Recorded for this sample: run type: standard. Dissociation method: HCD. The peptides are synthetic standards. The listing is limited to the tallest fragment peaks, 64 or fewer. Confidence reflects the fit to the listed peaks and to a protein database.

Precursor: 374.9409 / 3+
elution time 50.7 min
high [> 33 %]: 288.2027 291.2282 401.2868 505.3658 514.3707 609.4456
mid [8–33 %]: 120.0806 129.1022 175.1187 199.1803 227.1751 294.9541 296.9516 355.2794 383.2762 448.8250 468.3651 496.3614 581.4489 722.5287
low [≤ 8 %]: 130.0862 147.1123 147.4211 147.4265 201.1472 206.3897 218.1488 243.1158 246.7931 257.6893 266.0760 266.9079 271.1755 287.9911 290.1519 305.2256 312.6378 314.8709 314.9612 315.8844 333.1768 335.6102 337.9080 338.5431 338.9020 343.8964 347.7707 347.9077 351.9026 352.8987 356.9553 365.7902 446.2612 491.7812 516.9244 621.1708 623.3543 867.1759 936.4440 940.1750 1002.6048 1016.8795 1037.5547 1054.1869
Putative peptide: LLRLIILIR, 0.99
Modified residues: none
Formula: C54H103N15O10
Calculated monoisotopic mass: 1121.8012 Da
Precursor error: -0.3 ppm
Share of listed intensity explained: 59%
Order not shown by the fragments: none
Marked peaks:
y1: 175.12
a2: 199.18
y3²⁺: 201.15
b2: 227.18
y4²⁺: 257.69
y2-NH3: 271.18
y2: 288.20
b5²⁺: 305.23
a3: 355.28
b3: 383.28
y3: 401.29
y7²⁺: 448.83
a4: 468.37
b4: 496.36
y8²⁺: 505.37
y4: 514.37
a5: 581.45
b5: 609.45
b6: 722.53